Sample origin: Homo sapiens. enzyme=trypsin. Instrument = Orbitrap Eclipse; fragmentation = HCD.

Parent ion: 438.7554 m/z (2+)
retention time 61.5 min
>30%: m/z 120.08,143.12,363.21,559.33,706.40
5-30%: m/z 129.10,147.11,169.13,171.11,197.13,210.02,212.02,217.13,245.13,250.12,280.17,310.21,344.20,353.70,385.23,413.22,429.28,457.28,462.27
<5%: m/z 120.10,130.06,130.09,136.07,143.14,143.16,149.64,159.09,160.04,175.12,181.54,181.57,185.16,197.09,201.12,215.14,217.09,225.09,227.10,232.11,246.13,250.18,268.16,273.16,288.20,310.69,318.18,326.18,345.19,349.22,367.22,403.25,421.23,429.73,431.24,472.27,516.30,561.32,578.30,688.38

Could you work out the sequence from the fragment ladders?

At charge 2+, a precursor m/z of 438.7554 gives a neutral mass of 875.496 Da.

The y series is read from the C-terminus and starts from water plus a proton (19.018):
y1 147.11: +128.09 = K
y2 250.12: +103.01 = C
y3 363.21: +113.09 = L/I
y4 462.27: +99.06 = V
y5 559.33: +97.06 = P
y6 706.40: +147.07 = F
MH+ minus the last y ion: 170.10 = tentatively A + V, or G + L/I, order unknown

b ladder, read from the N-terminal end, beginning with a proton (1.007):
b2 171.11: +170.10 = tentatively A + V, or G + L/I, order unknown
b3 318.18: +147.07 = F

Result: <gap 170.10>FPVLCK, incomplete where a mass is shown. L is written for L/I.

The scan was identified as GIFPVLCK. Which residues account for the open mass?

170.10 Da is GI, whose residues add up to 170.106.
The whole peptide comes to 875.494 Da, against 875.496 measured.

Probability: 0.99
What each peak is:
ion	m/z
a2	143.12
immonium F	120.08
y5	559.33
y6	706.40
y3	363.21
PV internal	197.13
b2	171.11
y5^2	280.17
PV-28 internal	169.13
y6^2	353.70
y2	250.12
PVL internal	310.21
y4	462.27
FP internal	245.13
FPV internal	344.20
y1	147.11
y1-18	129.10
FP-28 internal	217.13
IFPV internal	457.28
PVLC internal	413.22
y6-17^2	345.19
y1-17	130.09
y2-18	232.11
b3	318.18